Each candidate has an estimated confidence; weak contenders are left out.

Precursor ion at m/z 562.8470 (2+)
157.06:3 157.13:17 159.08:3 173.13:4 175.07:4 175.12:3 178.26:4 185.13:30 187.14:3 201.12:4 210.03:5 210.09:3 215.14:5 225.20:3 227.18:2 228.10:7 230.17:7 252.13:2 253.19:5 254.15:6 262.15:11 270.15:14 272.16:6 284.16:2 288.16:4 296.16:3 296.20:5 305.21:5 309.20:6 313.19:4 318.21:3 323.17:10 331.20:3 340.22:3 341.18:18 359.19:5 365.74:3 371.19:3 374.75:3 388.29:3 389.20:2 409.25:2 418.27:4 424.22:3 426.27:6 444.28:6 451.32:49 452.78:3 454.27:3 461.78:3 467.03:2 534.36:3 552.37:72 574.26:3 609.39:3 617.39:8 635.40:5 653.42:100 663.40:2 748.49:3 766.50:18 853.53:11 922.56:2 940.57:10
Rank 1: LASSLTTK[TMTpro]
Reliability: 0.99
Modified residues: a TMTpro tag on K8 | Elemental formula: C43[13C]7H90N10[15N]2O16 | Calculated monoisotopic mass: 1123.6773 Da | Bond coverage: 6 of 7 | Protein's organism: Mus musculus | Measured neutral mass: 1123.679 Da | Order not fixed by the main ion series: L1-A2
Annotation: 157.06 (int SS-18) | 157.13 (a2) | 159.08 (int AS) | 173.13 (int SL-28) | 175.07 (int SS) | 185.13 (b2) | 187.14 (int LT-28) | 201.12 (int SL) | 215.14 (int LT) | 254.15 (b3-18) | 270.15 (int SSL-18) | 272.16 (b3) | 288.16 (int SSL) | 305.21 (tag ion) | 331.20 (a4) | 341.18 (b4-18) | 359.19 (b4) | 374.75 (y4-18(2+)) | 389.20 (int SSLT) | 418.27 (y5-18(2+)) | 451.32 (y1) | 454.27 (b5-18) | 461.78 (y6-18(2+)) | 534.36 (y2-18) | 552.37 (y2) | 635.40 (y3-18) | 653.42 (y3) | 748.49 (y4-18) | 766.50 (y4) | 853.53 (y5) | 940.57 (y6)

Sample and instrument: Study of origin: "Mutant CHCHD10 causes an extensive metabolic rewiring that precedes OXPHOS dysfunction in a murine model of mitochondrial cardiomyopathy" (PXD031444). The origin of the sample is Mus musculus. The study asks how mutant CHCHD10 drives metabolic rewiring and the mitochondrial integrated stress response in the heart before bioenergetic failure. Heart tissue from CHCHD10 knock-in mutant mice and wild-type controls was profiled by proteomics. The sample: material: heart. Enzyme: trypsin. MS2 spectra: HCD, acquired on Orbitrap Fusion Lumos.